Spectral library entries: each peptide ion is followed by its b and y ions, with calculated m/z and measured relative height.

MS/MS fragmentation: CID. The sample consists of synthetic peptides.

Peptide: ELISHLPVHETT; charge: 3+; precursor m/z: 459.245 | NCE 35
221.113 ... 1 <y2>
243.134 ... 1 <b2>
244.111 ... 1 <y4 2+>
290.658 ... 1 <b5 2+>
342.172 ... 4 <y6 2+>
347.200 ... 1 <b6 2+>
350.156 ... 1 <y3>
356.218 ... 1 <b3>
395.727 ... 1 <b7 2+>
398.714 ... 1 <y7 2+>
443.250 ... 1 <b4>
467.243 ... 6 <y8 2+>
487.215 ... 1 <y4>
510.759 ... 100 <y9 2+>
513.790 ... 1 <b9 2+>
567.301 ... 31 <y10 2+>
578.311 ... 1 <b10 2+>
580.309 ... 1 <b5>
586.283 ... 1 <y5>
628.835 ... 4 <b11 2+>
683.336 ... 4 <y6>
693.393 ... 1 <b6>
796.420 ... 1 <y7>

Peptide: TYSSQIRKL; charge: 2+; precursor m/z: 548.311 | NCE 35
260.197 ... 5 <y2>
265.118 ... 26 <b2>
265.195 ... 26 <y4 2+>
329.224 ... 2 <y5 2+>
352.150 ... 5 <b3>
372.740 ... 6 <y6 2+>
416.256 ... 100 <y7 2+>
416.298 ... 100 <y3>
418.717 ... 1 <b7 2+>
439.182 ... 2 <b4>
482.764 ... 12 <b8 2+>
497.788 ... 24 <y8 2+>
529.382 ... 23 <y4>
567.241 ... 3 <b5>
657.441 ... 10 <y5>
680.325 ... 2 <b6>
744.473 ... 29 <y6>
831.505 ... 97 <y7>
836.426 ... 12 <b7>
964.521 ... 1 <b8>
994.568 ... 1 <y8>

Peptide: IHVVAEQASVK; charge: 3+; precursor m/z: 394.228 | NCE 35
126.079 ... 1 <b2 2+>
147.113 ... 19 <y1>
167.110 ... 1 <y3 2+>
202.629 ... 3 <y4 2+>
225.147 ... 4 <b4 2+>
246.181 ... 22 <y2>
251.150 ... 4 <b2>
260.666 ... 19 <b5 2+>
266.658 ... 26 <y5 2+>
325.187 ... 99 <b6 2+>
331.179 ... 20 <y6 2+>
333.213 ... 55 <y3>
350.219 ... 17 <b3>
366.698 ... 34 <y7 2+>
389.216 ... 2 <b7 2+>
404.250 ... 100 <y4>
416.232 ... 21 <y8 2+>
424.735 ... 36 <b8 2+>
449.287 ... 42 <b4>
465.766 ... 4 <y9 2+>
468.251 ... 12 <b9 2+>
517.785 ... 20 <b10 2+>
520.324 ... 48 <b5>
532.309 ... 81 <y5>
534.296 ... 9 <y10 2+>
649.367 ... 30 <b6>
661.352 ... 8 <y6>
732.389 ... 2 <y7>
777.425 ... 3 <b7>
831.457 ... 1 <y8>
848.462 ... 1 <b8>
935.495 ... 1 <b9>

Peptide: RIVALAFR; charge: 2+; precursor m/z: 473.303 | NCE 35
175.119 ... 48 <y1>
220.653 ... 1 <b4 2+>
270.192 ... 3 <b2>
277.195 ... 1 <b5 2+>
289.176 ... 1 <y5 2+>
312.713 ... 1 <b6 2+>
322.187 ... 5 <y2>
338.711 ... 1 <y6 2+>
369.261 ... 6 <b3>
386.247 ... 1 <b7 2+>
393.224 ... 9 <y3>
395.253 ... 1 <y7 2+>
440.298 ... 12 <b4>
506.309 ... 9 <y4>
553.382 ... 39 <b5>
577.346 ... 23 <y5>
624.419 ... 100 <b6>
676.414 ... 61 <y6>
771.488 ... 87 <b7>
789.498 ... 81 <y7>

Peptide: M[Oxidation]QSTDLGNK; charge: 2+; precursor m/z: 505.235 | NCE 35
147.113 ... 6 <y1>
216.134 ... 2 <y4 2+>
261.156 ... 10 <y2>
276.101 ... 41 <b2>
318.177 ... 33 <y3>
324.172 ... 3 <y6 2+>
363.133 ... 15 <b3>
367.688 ... 4 <y7 2+>
431.261 ... 61 <y4>
464.181 ... 19 <b4>
546.288 ... 20 <y5>
579.208 ... 42 <b5>
647.336 ... 31 <y6>
692.292 ... 12 <b6>
734.368 ... 100 <y7>
749.313 ... 11 <b7>
862.427 ... 8 <y8>
863.356 ... 22 <b8>

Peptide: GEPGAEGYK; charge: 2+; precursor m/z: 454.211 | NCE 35
147.113 ... 1 <y1>
187.071 ... 6 <b2>
284.124 ... 1 <b3>
284.142 ... 1 <y5 2+>
310.176 ... 1 <y2>
312.653 ... 1 <y6 2+>
341.146 ... 1 <b4>
361.179 ... 100 <y7 2+>
367.198 ... 1 <y3>
412.183 ... 1 <b5>
425.701 ... 1 <y8 2+>
496.240 ... 1 <y4>
541.225 ... 1 <b6>
567.277 ... 1 <y5>
624.299 ... 1 <y6>
721.352 ... 20 <y7>
761.310 ... 1 <b8>

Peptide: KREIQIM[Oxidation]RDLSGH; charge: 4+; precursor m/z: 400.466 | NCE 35
156.077 ... 5 <y1>
207.627 ... 1 <b3 2+>
213.098 ... 1 <y2>
219.134 ... 1 <b5 3+>
228.786 ... 1 <y6 3+>
256.829 ... 1 <b6 3+>
264.169 ... 4 <b4 2+>
264.624 ... 4 <y5 2+>
285.203 ... 1 <b2>
300.130 ... 2 <y3>
305.841 ... 8 <b7 3+>
315.492 ... 2 <y8 3+>
342.675 ... 3 <y6 2+>
358.178 ... 3 <y9 3+>
384.740 ... 100 <b6 2+>
395.873 ... 2 <y10 3+>
396.217 ... 1 <b9 3+>
413.214 ... 2 <y4>
414.246 ... 2 <b3>
416.193 ... 13 <y7 2+>
433.912 ... 1 <b10 3+>
438.887 ... 1 <y11 3+>
458.258 ... 1 <b7 2+>
462.922 ... 1 <b11 3+>
472.735 ... 23 <y8 2+>
490.921 ... 11 <y12 3+>
527.330 ... 3 <b4>
528.241 ... 10 <y5>
536.308 ... 1 <b8 2+>
593.306 ... 1 <y10 2+>
593.822 ... 1 <b9 2+>
650.364 ... 1 <b10 2+>
655.389 ... 1 <b5>
657.827 ... 1 <y11 2+>
684.342 ... 1 <y6>
768.473 ... 1 <b6>
831.378 ... 1 <y7>
915.508 ... 1 <b7>
1072.520 ... 1 <y9>

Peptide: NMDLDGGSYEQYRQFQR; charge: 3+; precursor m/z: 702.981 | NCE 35
246.091 ... 7 <b2>
289.656 ... 1 <y4 2+>
303.178 ... 1 <y2>
361.118 ... 7 <b3>
367.706 ... 1 <y5 2+>
450.246 ... 1 <y3>
474.202 ... 3 <b4>
513.267 ... 2 <y7 2+>
577.789 ... 1 <y8 2+>
578.305 ... 1 <y4>
589.229 ... 13 <b5>
646.250 ... 4 <b6>
659.320 ... 8 <y9 2+>
731.347 ... 7 <y11 2+>
734.406 ... 1 <y5>
759.858 ... 30 <y12 2+>
790.304 ... 1 <b8>
817.371 ... 45 <y13 2+>
829.349 ... 1 <b14 2+>
873.913 ... 26 <y14 2+>
897.469 ... 1 <y6>
931.427 ... 100 <y15 2+>
953.367 ... 1 <b9>
966.913 ... 1 <b16 2+>
996.947 ... 1 <y16 2+>
1025.528 ... 1 <y7>
1082.410 ... 1 <b10>
1154.570 ... 1 <y8>
1210.468 ... 1 <b11>

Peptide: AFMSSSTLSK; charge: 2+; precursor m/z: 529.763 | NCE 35
219.113 ... 31 <b2>
234.145 ... 4 <y2>
268.158 ... 1 <y5 2+>
347.229 ... 2 <y3>
350.153 ... 12 <b3>
355.190 ... 1 <y7 2+>
420.710 ... 22 <y8 2+>
437.185 ... 15 <b4>
448.277 ... 4 <y4>
494.244 ... 6 <y9 2+>
524.217 ... 1 <b5>
535.309 ... 5 <y5>
611.249 ... 2 <b6>
622.341 ... 18 <y6>
709.373 ... 59 <y7>
712.297 ... 1 <b7>
825.381 ... 4 <b8>
840.413 ... 100 <y8>
912.413 ... 3 <b9>
987.482 ... 1 <y9>

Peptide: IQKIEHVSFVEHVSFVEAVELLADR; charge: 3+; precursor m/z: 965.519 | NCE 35
290.146 ... 1 <y2>
294.179 ... 1 <y5 2+>
361.183 ... 5 <y3>
370.245 ... 2 <b3>
375.219 ... 1 <b6 2+>
408.235 ... 1 <y7 2+>
468.269 ... 1 <b8 2+>
474.267 ... 7 <y4>
483.329 ... 6 <b4>
508.275 ... 2 <y9 2+>
587.351 ... 13 <y5>
591.338 ... 1 <b10 2+>
612.372 ... 6 <b5>
631.343 ... 1 <y11 2+>
655.859 ... 3 <b11 2+>
674.859 ... 3 <y12 2+>
716.394 ... 24 <y6>
724.388 ... 22 <b12 2+>
724.393 ... 22 <y13 2+>
749.430 ... 7 <b6>
773.922 ... 75 <b13 2+>
792.923 ... 18 <y14 2+>
815.462 ... 26 <y7>
817.438 ... 27 <b14 2+>
848.499 ... 17 <b7>
857.444 ... 6 <y15 2+>
886.499 ... 35 <y8>
890.973 ... 18 <b15 2+>
906.978 ... 6 <y16 2+>
935.531 ... 11 <b8>
940.507 ... 57 <b16 2+>
980.512 ... 5 <y17 2+>
1005.028 ... 36 <b17 2+>
1015.542 ... 56 <y9>
1024.028 ... 24 <y18 2+>
1040.547 ... 39 <b18 2+>
1073.563 ... 13 <y19 2+>
1082.599 ... 7 <b9>
1090.081 ... 35 <b19 2+>
1114.610 ... 41 <y10>
1142.092 ... 38 <y20 2+>
1154.602 ... 27 <b20 2+>
1181.668 ... 11 <b10>
1206.613 ... 39 <y21 2+>
1211.144 ... 22 <b21 2+>
1261.679 ... 29 <y11>
1263.155 ... 34 <y22 2+>
1267.686 ... 31 <b22 2+>
1303.205 ... 14 <b23 2+>
1310.710 ... 18 <b11>
1327.203 ... 36 <y23 2+>
1348.711 ... 100 <y12>
1360.718 ... 17 <b24 2+>
1391.232 ... 1 <y24 2+>
1447.769 ... 22 <b12>
1447.779 ... 22 <y13>
1546.838 ... 1 <b13>
1584.838 ... 4 <y14>
1633.870 ... 1 <b14>
1713.881 ... 2 <y15>
1780.938 ... 1 <b15>
1812.949 ... 1 <y16>
1880.006 ... 1 <b16>
1960.017 ... 1 <y17>

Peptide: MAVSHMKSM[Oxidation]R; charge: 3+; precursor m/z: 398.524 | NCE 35
175.119 ... 9 <y1>
203.085 ... 9 <b2>
205.097 ... 1 <y3 2+>
269.144 ... 2 <y4 2+>
302.153 ... 3 <b3>
322.154 ... 2 <y2>
329.146 ... 2 <b6 2+>
334.665 ... 4 <y5 2+>
409.186 ... 2 <y3>
436.710 ... 2 <b8 2+>
446.710 ... 15 <y7 2+>
496.244 ... 90 <y8 2+>
510.227 ... 3 <b9 2+>
526.244 ... 3 <b5>
531.763 ... 100 <y9 2+>
537.281 ... 2 <y4>
657.285 ... 1 <b6>
668.322 ... 2 <y5>
785.380 ... 1 <b7>
805.381 ... 1 <y6>
872.412 ... 1 <b8>